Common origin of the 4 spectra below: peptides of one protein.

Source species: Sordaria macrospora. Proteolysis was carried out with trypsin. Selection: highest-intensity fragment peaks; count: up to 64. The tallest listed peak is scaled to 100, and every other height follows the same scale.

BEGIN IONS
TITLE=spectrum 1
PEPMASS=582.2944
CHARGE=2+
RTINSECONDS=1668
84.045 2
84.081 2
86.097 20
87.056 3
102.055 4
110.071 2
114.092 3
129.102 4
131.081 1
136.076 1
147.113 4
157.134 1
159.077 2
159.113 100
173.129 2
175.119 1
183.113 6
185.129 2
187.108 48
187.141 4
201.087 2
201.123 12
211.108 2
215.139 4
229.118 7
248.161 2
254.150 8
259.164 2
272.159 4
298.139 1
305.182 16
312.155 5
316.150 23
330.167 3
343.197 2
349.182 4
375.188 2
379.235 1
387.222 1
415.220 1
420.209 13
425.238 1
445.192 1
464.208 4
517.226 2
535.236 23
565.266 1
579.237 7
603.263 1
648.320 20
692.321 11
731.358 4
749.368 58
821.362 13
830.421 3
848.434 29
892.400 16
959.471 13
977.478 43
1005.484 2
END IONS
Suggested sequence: SVEVTLDDGTK [0.99]
Peak annotations: 84.045 [immonium E-H2O], 84.081 [immonium K-NH3], 86.097 [immonium L/I], 102.055 [immonium E], 129.102 [y1-H2O], 131.081 [internal GT-CO], 147.113 [y1], 159.077 [internal GT], 159.113 [a2], 173.129 [internal VT-CO], 183.113 [internal VT-H2O], 187.108 [b2], 201.123 [internal VT], 211.108 [internal VE-H2O], 215.139 [internal TL], 229.118 [internal VE], 248.161 [y2], 298.139 [b3-H2O], 305.182 [y3], 312.155 [internal EVT-H2O], 316.150 [b3], 330.167 [internal EVT], 375.188 [y7(2+)], 387.222 [a4], 415.220 [b4], 420.209 [y4], 445.192 [internal TLDD], 517.226 [y5-H2O], 535.236 [y5], 648.320 [y6], 731.358 [y7-H2O], 749.368 [y7], 830.421 [y8-H2O], 848.434 [y8], 959.471 [y9-H2O], 977.478 [y9]

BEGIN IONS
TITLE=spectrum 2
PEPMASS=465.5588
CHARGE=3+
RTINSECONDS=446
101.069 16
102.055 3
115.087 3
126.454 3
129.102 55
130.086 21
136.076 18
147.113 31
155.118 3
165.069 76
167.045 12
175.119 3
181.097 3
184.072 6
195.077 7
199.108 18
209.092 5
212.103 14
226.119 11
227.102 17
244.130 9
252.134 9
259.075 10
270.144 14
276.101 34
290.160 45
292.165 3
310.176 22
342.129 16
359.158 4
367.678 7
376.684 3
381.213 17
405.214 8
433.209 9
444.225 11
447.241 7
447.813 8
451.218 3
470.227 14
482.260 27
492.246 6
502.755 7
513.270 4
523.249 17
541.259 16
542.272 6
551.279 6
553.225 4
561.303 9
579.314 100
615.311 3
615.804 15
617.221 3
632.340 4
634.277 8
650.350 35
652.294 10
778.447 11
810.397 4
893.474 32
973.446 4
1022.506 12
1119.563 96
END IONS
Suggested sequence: M[+15.9949]QPEDKAPTAYK [0.99]
Peak annotations: 101.069 [immonium Q], 102.055 [immonium E], 129.102 [y1-H2O], 130.086 [y1-NH3], 136.076 [immonium Y], 147.113 [y1], 181.097 [internal PT-H2O], 199.108 [internal PT], 209.092 [internal PE-H2O], 212.103 [b2-CH4SO], 226.119 [internal QP], 227.102 [internal PE], 244.130 [internal DK], 252.134 [internal APT-H2O], 259.075 [b2-NH3], 270.144 [internal APT], 276.101 [b2], 290.160 [y5(2+)], 292.165 [y2-H2O], 310.176 [y2], 342.129 [internal PED], 381.213 [y3], 433.209 [internal PTAY], 444.225 [precursor-CH4SO(3+)], 447.241 [y8(2+)], 470.227 [internal PEDK], 482.260 [y4], 502.755 [y9-H2O(2+)], 541.259 [internal PEDKA], 551.279 [y10-H2O(2+)], 553.225 [b5-CH4SO], 561.303 [y5-H2O], 579.314 [y5], 615.311 [y11-H2O(2+)], 615.804 [y11-NH3(2+)], 617.221 [b5], 632.340 [y6-H2O], 650.350 [y6], 778.447 [y7], 893.474 [y8], 1022.506 [y9], 1119.563 [y10]

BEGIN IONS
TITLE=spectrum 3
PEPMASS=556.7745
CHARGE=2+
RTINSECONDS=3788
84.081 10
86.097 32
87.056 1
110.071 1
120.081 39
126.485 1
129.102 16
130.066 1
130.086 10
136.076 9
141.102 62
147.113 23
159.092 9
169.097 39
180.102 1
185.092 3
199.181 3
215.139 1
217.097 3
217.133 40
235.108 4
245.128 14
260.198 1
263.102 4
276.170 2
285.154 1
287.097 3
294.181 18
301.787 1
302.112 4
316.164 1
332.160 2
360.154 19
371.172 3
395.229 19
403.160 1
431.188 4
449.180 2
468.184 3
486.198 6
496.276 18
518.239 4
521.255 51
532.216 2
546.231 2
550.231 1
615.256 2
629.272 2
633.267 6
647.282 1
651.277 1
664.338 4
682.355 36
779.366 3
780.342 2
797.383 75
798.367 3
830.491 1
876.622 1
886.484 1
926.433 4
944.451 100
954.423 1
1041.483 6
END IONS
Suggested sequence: APFDWTTFK [0.99]
Peak annotations: 84.081 [immonium K-NH3], 120.081 [immonium F], 129.102 [y1-H2O], 130.086 [y1-NH3], 141.102 [a2], 147.113 [y1], 159.092 [immonium W], 169.097 [b2], 217.133 [internal PF-CO], 235.108 [internal FD-CO], 245.128 [internal PF], 263.102 [internal FD], 276.170 [y2-H2O], 294.181 [y2], 302.112 [internal DW], 316.164 [b3], 360.154 [internal PFD], 395.229 [y3], 403.160 [internal DWT], 431.188 [b4], 449.180 [internal FDW], 496.276 [y4], 521.255 [y8(2+)], 546.231 [internal PFDW], 550.231 [internal FDWT], 647.282 [internal PFDWT], 682.355 [y5], 779.366 [y6-H2O], 797.383 [y6], 926.433 [y7-H2O], 944.451 [y7]

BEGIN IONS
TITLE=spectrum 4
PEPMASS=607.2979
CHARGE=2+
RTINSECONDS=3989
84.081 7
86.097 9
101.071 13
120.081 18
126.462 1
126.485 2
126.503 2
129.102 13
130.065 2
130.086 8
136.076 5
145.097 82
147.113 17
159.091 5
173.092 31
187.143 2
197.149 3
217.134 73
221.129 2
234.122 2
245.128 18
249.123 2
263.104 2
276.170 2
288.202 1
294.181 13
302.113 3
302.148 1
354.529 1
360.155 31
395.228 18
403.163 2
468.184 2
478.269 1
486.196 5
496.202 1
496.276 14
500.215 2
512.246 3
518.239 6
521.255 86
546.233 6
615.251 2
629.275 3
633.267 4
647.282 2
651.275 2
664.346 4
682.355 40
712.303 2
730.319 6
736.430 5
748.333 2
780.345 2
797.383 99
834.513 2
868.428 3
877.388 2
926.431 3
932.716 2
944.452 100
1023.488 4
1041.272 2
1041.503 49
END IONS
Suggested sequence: TAPFDWTTFK [0.99]
Peak annotations: 84.081 [immonium K-NH3], 120.081 [immonium F], 129.102 [y1-H2O], 130.086 [y1-NH3], 145.097 [a2], 147.113 [y1], 159.091 [immonium W], 173.092 [b2], 217.134 [internal PF-CO], 221.129 [internal TF-CO], 245.128 [internal PF], 249.123 [internal TF], 263.104 [internal FD], 276.170 [y2-H2O], 294.181 [y2], 302.113 [internal DW], 360.155 [internal PFD], 395.228 [y3], 403.163 [internal DWT], 478.269 [y4-H2O], 496.276 [y4], 512.246 [y8-H2O(2+)], 521.255 [y8(2+)], 546.233 [internal PFDW], 647.282 [internal PFDWT], 664.346 [y5-H2O], 682.355 [y5], 748.333 [internal PFDWTT], 797.383 [y6], 944.452 [y7], 1023.488 [y8-H2O], 1041.503 [y8]

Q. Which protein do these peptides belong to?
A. Glutathione reductase (SMACR_04094, A0A8S8ZM05).

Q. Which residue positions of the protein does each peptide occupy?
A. TAPFDWTTFK (115-124), APFDWTTFK (116-124), SVEVTLDDGTK (161-171), MQPEDKAPTAYK (434-445).

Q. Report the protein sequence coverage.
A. Covered residues: 33/503 (7%).